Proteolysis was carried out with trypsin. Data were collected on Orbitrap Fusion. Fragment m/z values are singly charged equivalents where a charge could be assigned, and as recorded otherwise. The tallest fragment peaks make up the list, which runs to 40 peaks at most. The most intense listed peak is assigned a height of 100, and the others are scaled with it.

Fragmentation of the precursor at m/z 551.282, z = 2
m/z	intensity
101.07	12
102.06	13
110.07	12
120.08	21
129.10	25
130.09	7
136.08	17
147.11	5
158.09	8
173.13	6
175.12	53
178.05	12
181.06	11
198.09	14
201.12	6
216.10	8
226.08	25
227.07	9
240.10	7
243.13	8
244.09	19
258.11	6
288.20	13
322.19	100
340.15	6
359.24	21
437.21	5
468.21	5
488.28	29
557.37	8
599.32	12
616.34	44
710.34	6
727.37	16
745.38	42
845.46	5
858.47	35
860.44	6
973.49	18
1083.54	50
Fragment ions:
  175.12 y1 +R
  288.20 y2 +L
  359.24 y3 +A
  488.28 y4 +E
  616.34 y5 +Q
  745.38 y6 +E
  858.47 y7 +L
  973.49 y8 +D
  244.09 b2 +QD
  158.09 y1-NH3
  599.32 y5-NH3
  727.37 y6-H2O
  226.08 b2-H2O
  227.07 b2-NH3
  340.15 b3-NH3
  468.21 b4-H2O
  101.07 a1
  216.10 a2
  240.10 int. EQ-H2O
  243.13 int. LE
  258.11 int. EQ
  102.06 E immonium
Best match: QDLEQEALR
Estimated probability: 99%
Calculated monoisotopic mass: 1100.5462 Da | Matched intensity: 56% | Neutral mass: 1100.549 Da